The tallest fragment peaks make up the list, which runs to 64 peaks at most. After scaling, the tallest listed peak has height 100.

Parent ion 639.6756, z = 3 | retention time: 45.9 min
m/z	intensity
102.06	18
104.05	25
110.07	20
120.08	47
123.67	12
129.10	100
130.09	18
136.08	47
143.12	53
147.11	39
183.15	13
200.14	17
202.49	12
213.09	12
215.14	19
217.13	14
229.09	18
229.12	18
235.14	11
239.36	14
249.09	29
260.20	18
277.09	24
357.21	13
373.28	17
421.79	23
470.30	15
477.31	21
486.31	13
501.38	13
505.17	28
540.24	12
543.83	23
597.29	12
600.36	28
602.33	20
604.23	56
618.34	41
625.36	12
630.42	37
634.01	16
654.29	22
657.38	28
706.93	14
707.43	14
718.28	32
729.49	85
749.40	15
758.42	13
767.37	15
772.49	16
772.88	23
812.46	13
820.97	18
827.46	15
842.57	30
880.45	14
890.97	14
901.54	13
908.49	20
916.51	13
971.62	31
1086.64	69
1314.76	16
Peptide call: M(ox)ENNVNIDEIVEKLLK
P(correct): 0.99
PTMs: oxidation on M1
Matched intensity: 67%
Bond coverage: 13 of 15
From protein: 3-hydroxy-3-methylglutaryl coenzyme A reductase (hmgA, Q6M131)
Position in protein: 1-16
Neutral mass: 1916.005 Da
Ion assignments:
102.06	18	E immonium
104.05	25	M immonium
110.07	20	n/a
120.08	47	n/a
123.67	12	n/a
129.10	100	y_1-18
130.09	18	y_1-17
136.08	47	n/a
143.12	53	n/a
147.11	39	y_1
183.15	13	n/a
200.14	17	n/a
202.49	12	n/a
213.09	12	b_2-64
215.14	19	n/a
217.13	14	n/a
229.09	18	internal NN
229.12	18	internal ID
235.14	11	n/a
239.36	14	n/a
249.09	29	a_2
260.20	18	y_2
277.09	24	b_2
357.21	13	internal VEK
373.28	17	y_3
421.79	23	y_7^2+
470.30	15	internal IVEK
477.31	21	y_8-18^2+
486.31	13	y_8^2+
501.38	13	y_4
505.17	28	b_4
540.24	12	b_5-64
543.83	23	y_9^2+
597.29	12	n/a
600.36	28	y_10^2+
602.33	20	n/a
604.23	56	b_5
618.34	41	precursor-64^3+
625.36	12	n/a
630.42	37	y_5
634.01	16	n/a
654.29	22	b_6-64
657.38	28	y_11^2+
706.93	14	y_12^2+
707.43	14	y_12^2+ iso1
718.28	32	b_6
729.49	85	y_6
749.40	15	n/a
758.42	13	n/a
767.37	15	b_7-64
772.49	16	n/a
772.88	23	n/a
812.46	13	y_14-17^2+
820.97	18	y_14^2+
827.46	15	n/a
842.57	30	y_7
880.45	14	n/a
890.97	14	n/a
901.54	13	n/a
908.49	20	n/a
916.51	13	n/a
971.62	31	y_8
1086.64	69	y_9
1314.76	16	n/a

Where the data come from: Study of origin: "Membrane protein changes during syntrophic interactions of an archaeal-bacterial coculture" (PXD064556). The study's record names Nitratidesulfovibrio vulgaris str. Hildenborough and Methanococcus maripaludis S2. Sample conditions: treatment: monoculture; material: whole cells; medium: CCMA medium, anaerobic, 37 °C; time: stationary phase. Cleavage enzyme: trypsin. Precursors were fragmented using HCD; instrument: Orbitrap Exploris 480.